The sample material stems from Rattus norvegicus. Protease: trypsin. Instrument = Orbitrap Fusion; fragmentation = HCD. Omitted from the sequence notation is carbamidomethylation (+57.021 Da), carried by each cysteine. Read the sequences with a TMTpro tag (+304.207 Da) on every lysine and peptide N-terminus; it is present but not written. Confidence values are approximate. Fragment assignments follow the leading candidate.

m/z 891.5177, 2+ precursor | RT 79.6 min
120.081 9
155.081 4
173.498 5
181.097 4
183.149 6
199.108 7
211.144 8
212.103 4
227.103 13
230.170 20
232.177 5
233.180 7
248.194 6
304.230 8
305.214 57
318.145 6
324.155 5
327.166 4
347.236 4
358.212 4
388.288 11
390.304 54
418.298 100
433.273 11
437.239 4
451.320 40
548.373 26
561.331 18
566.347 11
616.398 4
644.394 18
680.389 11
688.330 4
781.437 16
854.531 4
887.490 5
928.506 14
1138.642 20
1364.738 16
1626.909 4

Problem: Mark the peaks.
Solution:
451.320	y(1) +K
566.347	y(2) +D
680.389	y(3) +N
781.437	y(4) +T
928.506	y(5) +F
1138.642	y(7) +PL
1364.738	y(9) +PE
418.298	b(1) +L
644.394	b(3) +PE
854.531	b(5) +PL
390.304	a(1)
616.398	a(3)
183.149	int. PL-CO
199.108	int. PE-CO
211.144	int. PL
227.103	int. PE
324.155	int. PEP
358.212	int. PLF
437.239	int. PEPL
688.330	int. PLFTND
120.081	immonium F
305.214	whole tag

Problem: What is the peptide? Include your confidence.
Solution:
- LPEPLFTNDK, 99%

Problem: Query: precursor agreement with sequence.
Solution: Expected m/z 891.5183; deviation -0.7 ppm.

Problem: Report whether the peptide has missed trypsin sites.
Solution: Missed cleavages: none.